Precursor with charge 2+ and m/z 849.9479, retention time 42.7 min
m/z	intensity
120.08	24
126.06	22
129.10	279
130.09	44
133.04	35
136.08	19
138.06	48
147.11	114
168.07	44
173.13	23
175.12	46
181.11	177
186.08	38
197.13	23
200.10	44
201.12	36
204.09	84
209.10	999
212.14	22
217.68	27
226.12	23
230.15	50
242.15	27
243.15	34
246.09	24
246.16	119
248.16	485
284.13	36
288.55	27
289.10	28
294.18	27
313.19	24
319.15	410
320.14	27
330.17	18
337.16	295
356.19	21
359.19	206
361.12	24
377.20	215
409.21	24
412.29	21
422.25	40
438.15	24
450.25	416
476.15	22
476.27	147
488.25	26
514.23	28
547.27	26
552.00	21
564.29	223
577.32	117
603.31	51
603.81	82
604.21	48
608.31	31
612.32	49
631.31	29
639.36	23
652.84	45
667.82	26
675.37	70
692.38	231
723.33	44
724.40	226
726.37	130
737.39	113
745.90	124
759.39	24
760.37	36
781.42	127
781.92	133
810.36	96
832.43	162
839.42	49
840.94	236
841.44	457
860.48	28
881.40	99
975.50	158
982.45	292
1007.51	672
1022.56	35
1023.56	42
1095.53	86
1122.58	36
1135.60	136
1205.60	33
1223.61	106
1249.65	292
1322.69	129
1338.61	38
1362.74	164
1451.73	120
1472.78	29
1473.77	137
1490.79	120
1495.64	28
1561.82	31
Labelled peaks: 120.08 F immonium | 129.10 y1-18 | 130.09 y1-17 | 147.11 y1 | 173.13 internal TV-28 | 181.11 a2 | 200.10 internal AQ | 201.12 internal TV | 209.10 b2 | 230.15 y2-18 | 242.15 internal QL | 243.15 internal NK | 248.16 y2 | 284.13 internal PAD | 313.19 internal AQL | 319.15 b3-18 | 320.14 b3-17 | 337.16 b3 | 356.19 internal QLN | 359.19 y3-18 | 377.20 y3 | 422.25 a4 | 450.25 b4 | 476.27 y4 | 488.25 b9^2 | 547.27 b5-17 | 564.29 b5 | 577.32 y5 | 603.31 b11-18^2 | 603.81 b11-17^2 | 612.32 b11^2 | 631.31 internal PADFTV | 652.84 b12-18^2 | 675.37 b6-17 | 692.38 b6 | 724.40 y6 | 726.37 b13^2 | 737.39 y13-17^2 | 745.90 y13^2 | 781.42 y14^2 | 781.92 y14^2 isotope | 839.42 y7 | 840.94 precursor-18^2 | 841.44 precursor-17^2 | 860.48 b8 | 975.50 b9 | 1007.51 y9 | 1122.58 b10 | 1135.60 y10 | 1205.60 b11-18 | 1223.61 b11 | 1249.65 y11 | 1322.69 b12 | 1362.74 y12 | 1451.73 b13 | 1472.78 y13-18 | 1473.77 y13-17 | 1490.79 y13 | 1561.82 y14
Call: HAQLNKPADFTVETK, 0.99
PTMs: none | Elemental formula: C75H119N21O24 | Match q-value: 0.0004 | Taxon: Nematostella vectensis

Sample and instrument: The analysed material came from Nematostella vectensis. Sample conditions: material: whole polyps (3 females pooled); strain: North Carolina population; treatment: control (20 °C, normal conditions). The enzyme used for digestion was trypsin. Data were collected with HCD fragmentation on Q Exactive.